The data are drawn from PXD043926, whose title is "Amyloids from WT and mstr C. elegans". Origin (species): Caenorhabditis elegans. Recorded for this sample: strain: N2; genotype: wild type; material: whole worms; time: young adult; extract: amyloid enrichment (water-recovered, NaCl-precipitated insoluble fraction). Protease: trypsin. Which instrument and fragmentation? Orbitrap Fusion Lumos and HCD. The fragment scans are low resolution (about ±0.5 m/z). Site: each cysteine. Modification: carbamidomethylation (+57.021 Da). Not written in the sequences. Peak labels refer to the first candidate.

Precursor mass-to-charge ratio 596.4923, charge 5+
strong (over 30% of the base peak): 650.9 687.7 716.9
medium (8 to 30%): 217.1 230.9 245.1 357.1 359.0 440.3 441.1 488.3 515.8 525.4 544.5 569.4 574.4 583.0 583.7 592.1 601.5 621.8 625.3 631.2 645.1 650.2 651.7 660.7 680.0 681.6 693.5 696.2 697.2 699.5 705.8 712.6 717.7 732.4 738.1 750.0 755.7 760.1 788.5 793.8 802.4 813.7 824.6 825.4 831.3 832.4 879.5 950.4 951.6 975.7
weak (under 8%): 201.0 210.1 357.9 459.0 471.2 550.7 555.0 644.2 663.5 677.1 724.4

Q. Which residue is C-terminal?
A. Arginine [R].

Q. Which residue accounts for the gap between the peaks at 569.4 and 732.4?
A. The gap comes to 163.0. The residue that fits is tyrosine (Y), residue mass 163.1.

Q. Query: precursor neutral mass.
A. The neutral mass is 2977.425 Da, from (m/z − 1.00728) × 5.

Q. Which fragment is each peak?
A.
- 440.3: y3
- 569.4: y4
- 732.4: y5
- 879.5: y6
- 950.4: y7
- 760.1: y13 2+
- 824.6: y14 2+
- 716.9: y19 3+
- 245.1: b2
- 488.3: b4
- 831.3: b7
- 471.2: b4-NH3
- 217.1: a2
- 832.4: b7 13C

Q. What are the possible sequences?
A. LMQDLDDAQSDVEKAAAQVAFYEKHR
Estimated probability: 99%

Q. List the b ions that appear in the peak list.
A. b2, b4 and b7.